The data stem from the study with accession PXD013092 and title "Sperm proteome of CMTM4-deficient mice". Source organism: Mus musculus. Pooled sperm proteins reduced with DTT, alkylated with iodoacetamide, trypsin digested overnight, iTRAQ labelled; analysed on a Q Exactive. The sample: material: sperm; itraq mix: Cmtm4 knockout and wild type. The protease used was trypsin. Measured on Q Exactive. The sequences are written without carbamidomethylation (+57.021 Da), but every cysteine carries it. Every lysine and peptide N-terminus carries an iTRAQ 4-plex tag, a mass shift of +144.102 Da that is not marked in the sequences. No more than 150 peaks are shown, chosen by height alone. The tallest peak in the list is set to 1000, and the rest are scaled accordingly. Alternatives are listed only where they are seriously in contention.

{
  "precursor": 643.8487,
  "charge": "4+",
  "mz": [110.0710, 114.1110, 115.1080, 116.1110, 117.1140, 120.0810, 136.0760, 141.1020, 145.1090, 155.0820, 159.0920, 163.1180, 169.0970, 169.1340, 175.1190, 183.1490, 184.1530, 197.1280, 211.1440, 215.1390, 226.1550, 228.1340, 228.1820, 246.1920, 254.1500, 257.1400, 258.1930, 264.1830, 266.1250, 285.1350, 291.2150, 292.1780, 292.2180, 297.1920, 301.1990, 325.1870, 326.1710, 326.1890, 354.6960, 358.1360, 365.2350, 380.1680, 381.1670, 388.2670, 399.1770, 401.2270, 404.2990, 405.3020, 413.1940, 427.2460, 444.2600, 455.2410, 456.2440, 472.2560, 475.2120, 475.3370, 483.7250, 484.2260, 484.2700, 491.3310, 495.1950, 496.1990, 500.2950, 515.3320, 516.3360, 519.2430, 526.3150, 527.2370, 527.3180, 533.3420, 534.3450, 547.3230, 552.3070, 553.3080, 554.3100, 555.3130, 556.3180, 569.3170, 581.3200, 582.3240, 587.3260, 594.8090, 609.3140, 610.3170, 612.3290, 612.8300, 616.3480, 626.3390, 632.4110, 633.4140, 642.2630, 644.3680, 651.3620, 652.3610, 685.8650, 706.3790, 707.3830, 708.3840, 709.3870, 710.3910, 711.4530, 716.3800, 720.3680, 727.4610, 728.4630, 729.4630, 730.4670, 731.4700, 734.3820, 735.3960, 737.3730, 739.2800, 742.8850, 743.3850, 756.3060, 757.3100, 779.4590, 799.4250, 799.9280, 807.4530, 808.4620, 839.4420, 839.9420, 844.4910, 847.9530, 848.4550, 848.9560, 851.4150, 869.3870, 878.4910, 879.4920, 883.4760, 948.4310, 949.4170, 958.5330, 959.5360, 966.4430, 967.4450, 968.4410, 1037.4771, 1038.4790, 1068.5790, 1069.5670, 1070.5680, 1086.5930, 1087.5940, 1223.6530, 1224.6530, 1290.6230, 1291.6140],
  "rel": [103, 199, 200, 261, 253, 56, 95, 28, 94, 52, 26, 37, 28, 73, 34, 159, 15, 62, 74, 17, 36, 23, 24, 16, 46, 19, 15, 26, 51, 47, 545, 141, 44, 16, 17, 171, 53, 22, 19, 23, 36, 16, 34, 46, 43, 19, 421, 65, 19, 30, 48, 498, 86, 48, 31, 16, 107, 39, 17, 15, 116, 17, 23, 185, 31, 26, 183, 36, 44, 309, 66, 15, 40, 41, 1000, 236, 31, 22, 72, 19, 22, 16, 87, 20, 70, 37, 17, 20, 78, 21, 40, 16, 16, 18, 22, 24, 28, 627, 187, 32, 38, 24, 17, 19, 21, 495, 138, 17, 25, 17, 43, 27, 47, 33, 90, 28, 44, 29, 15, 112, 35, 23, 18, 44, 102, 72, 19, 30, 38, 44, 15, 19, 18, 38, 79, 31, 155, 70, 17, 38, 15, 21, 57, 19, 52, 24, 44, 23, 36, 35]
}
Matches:
#1 FYVPGVAPINFHQNDPVEIK | 0.99
Mods: only the fixed ones; Monoisotopic mass: 2571.3729 Da; Precursor error: -2.8 ppm; Intensity explained: 84%; Backbone bonds with an ion: 19 of 19; Protein match: Transmembrane 9 superfamily member 4 (Tm9sf4, Q8BH24); Position in protein: 24-43; Protein's organism: Mus musculus
Fragment assignments: 110.07 is H immonium | 114.11 is tag reporter | 115.11 is tag reporter | 116.11 is tag reporter | 117.11 is tag reporter | 120.08 is F immonium | 136.08 is Y immonium | 141.10 is internal-AP-CO | 145.11 is tag ion | 155.08 is internal-PG | 169.10 is internal-AP | 169.13 is internal-VP-CO | 183.15 is internal-PI-CO | 184.15 is internal-PI-CO isotope | 197.13 is internal-VP | 211.14 is internal-PI | 228.13 is internal-IN | 254.15 is internal-VPG | 257.14 is internal-FH-CO | 264.18 is a1 | 266.13 is internal-HQ | 285.14 is internal-FH | 291.22 is y1 | 292.18 is b1 | 292.22 is y1 isotope | 325.19 is internal-PIN | 326.17 is internal-PVE | 326.19 is internal-PIN isotope | 358.14 is internal-QND | 365.24 is y5²⁺ | 380.17 is internal-HQN | 399.18 is internal-NFH | 404.30 is y2 | 405.30 is y2 isotope | 413.19 is internal-FHQ | 427.25 is a2 | 455.24 is b2 | 456.24 is b2 isotope | 472.26 is internal-PINF | 495.20 is internal-HQND | 496.20 is internal-HQND isotope | 515.33 is y3-H2O | 516.34 is y3-H2O isotope | 526.32 is a3 | 527.24 is internal-NFHQ | 527.32 is a3 isotope | 533.34 is y3 | 534.35 is y3 isotope | 554.31 is b3 | 555.31 is b3 isotope | 556.32 is b3 2nd isotope | 609.31 is internal-PINFH | 610.32 is internal-PINFH isotope | 612.33 is y9²⁺ | 612.83 is y9²⁺ isotope | 632.41 is y4 | 633.41 is y4 isotope | 651.36 is b4 | 685.87 is y10²⁺ | 708.38 is b5 | 709.39 is b5 isotope | 710.39 is b5 2nd isotope | 711.45 is y5-H2O | 729.46 is y5 | 730.47 is y5 isotope | 731.47 is y5 2nd isotope | 735.40 is b12-NH3²⁺ | 737.37 is internal-PINFHQ | 742.89 is y11²⁺ | 743.39 is y11²⁺ isotope | 779.46 is a6 | 799.43 is y12²⁺ | 799.93 is y12²⁺ isotope | 807.45 is b6 | 808.46 is b6 isotope | 839.44 is y13-NH3²⁺ | 839.94 is y13-NH3²⁺ isotope | 844.49 is y6 | 847.95 is y13²⁺ | 848.46 is y13²⁺ isotope | 848.96 is y13²⁺ 2nd isotope | 878.49 is b7 | 879.49 is b7 isotope | 883.48 is y14²⁺ | 958.53 is y7 | 959.54 is y7 isotope | 1068.58 is y8-H2O | 1069.57 is y8-NH3 | 1070.57 is y8-NH3 isotope | 1086.59 is y8 | 1087.59 is y8 isotope | 1223.65 is y9 | 1224.65 is y9 isotope